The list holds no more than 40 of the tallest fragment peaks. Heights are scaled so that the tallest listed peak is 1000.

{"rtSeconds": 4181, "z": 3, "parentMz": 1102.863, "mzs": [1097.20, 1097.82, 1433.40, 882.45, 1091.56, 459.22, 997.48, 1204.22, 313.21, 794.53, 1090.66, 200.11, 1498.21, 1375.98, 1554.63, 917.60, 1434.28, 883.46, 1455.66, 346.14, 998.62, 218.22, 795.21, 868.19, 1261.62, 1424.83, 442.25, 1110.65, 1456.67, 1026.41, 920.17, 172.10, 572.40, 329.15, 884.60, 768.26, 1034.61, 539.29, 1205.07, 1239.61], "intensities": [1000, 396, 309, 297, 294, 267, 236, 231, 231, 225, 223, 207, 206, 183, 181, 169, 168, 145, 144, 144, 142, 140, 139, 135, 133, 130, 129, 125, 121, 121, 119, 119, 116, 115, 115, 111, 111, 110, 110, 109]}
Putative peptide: QALEN(deam)GDEEHGTSVHFVTDELDGGPVILQAK
Confidence: 0.70
Measured neutral mass: 3305.567 Da
Ions assigned: a_2 (172.10); b_2 or y_2-H2O (200.11); y_2 (218.22); b_3 (313.21); y_3-NH3 (329.15); y_3 (346.14); b_4 or y_4-NH3 (442.25); y_4 (459.22); y_5 (572.40); y_9 (882.45); y_9 iso1 (883.46); y_26 3+ or b_17-H2O 2+ (917.60); y_17 2+ (920.17); y_10 (997.48); y_10 iso1 (998.62); b_19 2+ (1034.61); p-H2O 3+ (1097.20); y_11 (1110.65); y_12 (1239.61); y_26 2+ (1375.98); b_27 2+ (1424.83); y_27 2+ (1433.40); y_14 (1455.66); y_14 iso1 (1456.67); y_15 or y_29 2+ (1554.63)

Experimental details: The digestion used trypsin. Acquisition details: instrument Orbitrap Fusion, fragmentation HCD. Fragment masses are of low resolution, good to about 0.5 m/z.